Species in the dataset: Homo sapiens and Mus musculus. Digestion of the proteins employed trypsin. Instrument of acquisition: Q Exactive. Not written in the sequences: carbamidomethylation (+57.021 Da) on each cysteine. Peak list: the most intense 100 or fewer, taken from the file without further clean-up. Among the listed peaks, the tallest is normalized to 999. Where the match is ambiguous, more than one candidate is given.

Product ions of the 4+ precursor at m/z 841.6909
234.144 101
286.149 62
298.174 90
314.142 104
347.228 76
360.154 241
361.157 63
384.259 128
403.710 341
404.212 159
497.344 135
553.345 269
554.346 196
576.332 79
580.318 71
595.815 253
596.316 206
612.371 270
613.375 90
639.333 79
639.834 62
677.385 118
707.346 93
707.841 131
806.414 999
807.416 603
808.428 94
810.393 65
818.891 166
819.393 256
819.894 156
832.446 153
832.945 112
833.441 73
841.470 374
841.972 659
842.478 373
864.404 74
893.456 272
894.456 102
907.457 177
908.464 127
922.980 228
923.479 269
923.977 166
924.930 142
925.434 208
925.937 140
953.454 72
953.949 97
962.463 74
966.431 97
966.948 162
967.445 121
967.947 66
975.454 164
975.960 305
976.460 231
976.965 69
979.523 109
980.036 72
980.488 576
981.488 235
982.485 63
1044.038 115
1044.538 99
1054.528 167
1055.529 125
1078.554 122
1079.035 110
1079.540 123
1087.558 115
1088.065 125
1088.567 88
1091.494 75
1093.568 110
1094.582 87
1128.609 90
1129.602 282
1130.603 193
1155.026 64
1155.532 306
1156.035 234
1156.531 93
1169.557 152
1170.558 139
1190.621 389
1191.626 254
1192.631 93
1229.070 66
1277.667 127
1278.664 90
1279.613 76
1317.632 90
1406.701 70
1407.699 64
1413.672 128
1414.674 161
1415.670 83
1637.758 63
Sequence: VGKVIDPVTGKPCAGTTYLESPLSSETTQLSK (high, 99%)
Mods: only the fixed ones; Formula: C146H243N37O51S; Mass error: +1.9 ppm; Bonds covered: 15 of 31; Protein's organism: Homo sapiens; Residues the ladder does not order: V1-V4, P7-Y18, T28-Q29, S31-K32
Ions assigned: 806.414 is y7 | 807.416 is y7 isotope | 980.488 is y9 | 1190.621 is y11 | 403.710 is y7++ | 893.456 is y8 | 612.371 is b6 | 923.479 is b18++ isotope | 1191.626 is y11 isotope | 595.815 is y11++ | 981.488 is y9 isotope | 922.980 is b18++ | 596.316 is y11++ isotope | 923.977 is b18++ 2nd isotope | 404.212 is y7++ isotope | 832.446 is b17-H2O++ | 497.344 is b5 | 384.259 is b4 | 1277.667 is y12 | 1088.065 is b21++ isotope | 1079.540 is b21-NH3++ isotope | 1078.554 is b21-H2O++ | 677.385 is y6 | 1087.558 is b21++ | 1044.038 is b20++ | 832.945 is b17-H2O++ isotope | 1079.035 is b21-NH3++ | 1093.568 is y10 | 979.523 is b19++ | 894.456 is y8 isotope | 234.144 is y2 | 1044.538 is b20++ isotope | 1192.631 is y11 2nd isotope | 298.174 is b6-NH3++ | 1278.664 is y12 isotope | 613.375 is b6 isotope | 1088.567 is b21++ 2nd isotope | 576.332 is y5 | 639.333 is y12++ | 347.228 is y3 | 833.441 is b17-H2O++ 2nd isotope | 1406.701 is y13 | 1407.699 is y13 isotope | 982.485 is y9 2nd isotope | 639.834 is y12++ isotope